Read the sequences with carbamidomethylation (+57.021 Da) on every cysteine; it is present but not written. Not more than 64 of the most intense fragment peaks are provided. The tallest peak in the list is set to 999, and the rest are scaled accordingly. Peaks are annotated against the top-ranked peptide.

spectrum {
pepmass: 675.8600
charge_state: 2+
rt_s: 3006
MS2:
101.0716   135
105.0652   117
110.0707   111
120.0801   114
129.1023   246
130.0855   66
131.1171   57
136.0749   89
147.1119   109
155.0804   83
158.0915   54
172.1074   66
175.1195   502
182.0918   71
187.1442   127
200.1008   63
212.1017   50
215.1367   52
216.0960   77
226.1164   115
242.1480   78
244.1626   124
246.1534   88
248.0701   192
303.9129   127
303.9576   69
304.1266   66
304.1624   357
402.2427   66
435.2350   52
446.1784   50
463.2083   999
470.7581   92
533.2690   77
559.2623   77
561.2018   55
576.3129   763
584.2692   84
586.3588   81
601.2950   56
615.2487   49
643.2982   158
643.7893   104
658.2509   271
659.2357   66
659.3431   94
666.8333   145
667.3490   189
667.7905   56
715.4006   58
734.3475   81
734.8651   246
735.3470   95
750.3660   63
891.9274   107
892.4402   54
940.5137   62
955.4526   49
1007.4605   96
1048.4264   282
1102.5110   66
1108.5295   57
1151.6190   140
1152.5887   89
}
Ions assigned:
mz,ion
175.12,y1 +R
402.24,y3 +QV
586.36,y5 +AI
715.40,y6 +E
940.51,y8 +PQ
470.76,y8^2
1151.62,y11 +PGG
576.31,y11^2
200.10,b2 +QA
158.09,y1-17
182.09,b2-18
101.07,a1
172.11,a2
667.35,precursor-17^2
212.10,int PGG
226.12,int APG
Call: QAPGGPQEAIQVR
How sure: 99%
Modified residues: none | Explained intensity: 29% | From protein: Hemicentin-2 (Hmcn2, A2AJ76) | Stretches of unproven order: Q1-A2, P3-G5, P6-Q7, A9-I10, Q11-V12

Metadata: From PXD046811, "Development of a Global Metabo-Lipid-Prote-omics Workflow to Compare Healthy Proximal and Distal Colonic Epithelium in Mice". The sample analysed here came from Mus musculus. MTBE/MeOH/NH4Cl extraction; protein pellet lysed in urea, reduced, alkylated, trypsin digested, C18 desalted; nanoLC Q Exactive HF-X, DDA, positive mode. Conditions of this sample: genotype: wild type; health: healthy. Enzyme: trypsin. Instrument: Q Exactive HF-X (fragmentation by HCD).